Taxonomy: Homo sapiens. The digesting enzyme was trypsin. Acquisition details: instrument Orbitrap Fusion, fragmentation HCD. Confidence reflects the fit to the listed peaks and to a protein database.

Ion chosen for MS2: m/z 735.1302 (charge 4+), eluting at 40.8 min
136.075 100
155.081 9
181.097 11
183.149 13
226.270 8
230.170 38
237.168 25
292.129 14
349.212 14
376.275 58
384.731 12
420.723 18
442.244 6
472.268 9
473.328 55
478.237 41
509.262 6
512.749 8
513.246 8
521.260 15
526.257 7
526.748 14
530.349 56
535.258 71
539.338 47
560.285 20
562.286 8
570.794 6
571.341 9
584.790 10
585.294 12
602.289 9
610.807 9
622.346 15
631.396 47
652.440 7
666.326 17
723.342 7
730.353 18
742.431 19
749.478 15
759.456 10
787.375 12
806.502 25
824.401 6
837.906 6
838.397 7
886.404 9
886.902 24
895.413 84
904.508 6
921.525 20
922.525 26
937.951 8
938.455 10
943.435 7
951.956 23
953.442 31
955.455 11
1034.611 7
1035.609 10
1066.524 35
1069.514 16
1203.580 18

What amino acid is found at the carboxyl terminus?
Lysine (K).

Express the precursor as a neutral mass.
It is 2936.492 Da, since (m/z − 1.00728) × 4 gives that value.

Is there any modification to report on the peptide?
Yes. On the peptide: a TMT 6/10/11-plex tag on the N-terminus and a TMT 6/10/11-plex tag on K21.

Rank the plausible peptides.
* (tmt)-NTDYTELHQQNTDLIYQTGPK(tmt) [99%]

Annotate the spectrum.
Imm-Y = 136.075; internal GP = 155.081; whole tag = 230.170; y2(2+) = 237.168; internal YQ = 292.129; y1 = 376.275; y2 = 473.328; y3 = 530.349; b3 = 560.285; b8(2+) = 602.289; y4 = 631.396; b9(2+) = 666.326; b10(2+) = 730.353; y5-17 = 742.431; y5 = 759.456; b11(2+) = 787.375; b5 = 824.401; b12(2+) = 837.906; b13-18(2+) = 886.404; b13-17(2+) = 886.902; b13(2+) = 895.413; y6-18 = 904.508; y6 = 922.525; b14-17(2+) = 943.435; b14(2+) = 951.956; b6 = 953.442; y7 = 1035.609; b7 = 1066.524; b8 = 1203.580